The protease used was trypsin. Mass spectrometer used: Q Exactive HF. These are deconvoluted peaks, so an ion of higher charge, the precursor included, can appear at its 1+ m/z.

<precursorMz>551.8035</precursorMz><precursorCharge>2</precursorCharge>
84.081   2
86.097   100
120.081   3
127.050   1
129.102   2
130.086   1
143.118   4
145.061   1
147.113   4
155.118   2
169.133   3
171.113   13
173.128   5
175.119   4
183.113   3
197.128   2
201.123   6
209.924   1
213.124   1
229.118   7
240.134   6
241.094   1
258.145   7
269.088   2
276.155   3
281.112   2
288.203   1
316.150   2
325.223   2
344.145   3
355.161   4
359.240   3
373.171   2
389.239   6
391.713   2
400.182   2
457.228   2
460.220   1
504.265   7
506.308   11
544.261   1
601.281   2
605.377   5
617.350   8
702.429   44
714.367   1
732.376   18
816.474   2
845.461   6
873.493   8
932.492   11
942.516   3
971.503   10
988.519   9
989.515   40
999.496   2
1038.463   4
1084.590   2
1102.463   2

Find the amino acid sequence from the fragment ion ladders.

From precursor m/z 551.8035 and charge 2+, the neutral mass comes to 1101.592 Da.

y fragments, read from the C-terminus, starting with one water and one proton (19.018):
y1 147.113: +128.095 = K
y2 276.155: +129.042 = E
y3 389.239: +113.084 = L/I
y4 504.265: +115.026 = D
y5 617.350: +113.085 = L/I
y6 732.376: +115.026 = D
y7 845.461: +113.085 = L/I
y8 932.492: +87.031 = S
y9 989.515: +57.023 = G
From the last y ion up to MH+: 113.08 = L/I

Series: b; read from: N-terminus; start: a proton (1.007):
b2 171.113: +170.106 = a gap (could be A + V, or G + L/I, in either order)
b3 258.145: +87.032 = S
b 714.367: +456.222 = residues not identified by this step
From the final b ion to the whole peptide (MH+ minus water): 370.22 = residues not identified by this step

The match is IGSLDIDLEK (calculated mass 1101.592 Da). The ladders do not distinguish L from I.

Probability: 99%
Peak labels: y1 147.113, y2 276.155, y3 389.239, y4 504.265, y5 617.350, y6 732.376, y7 845.461, y8 932.492, y9 989.515, b2 171.113, b3 258.145, b7 714.367, y1-18 129.102, y1-17 130.086, y9-18 971.503, b3-18 240.134, a2 143.118, internal GS-18 127.050, internal GS 145.061, internal SL-28 173.128, internal SL-18 183.113, internal SL 201.123, internal LD 229.118, internal SLD 316.150, internal DID 344.145, internal GSLD 373.171, internal LDID 457.228, imm. K-17 84.081, imm. L/I 86.097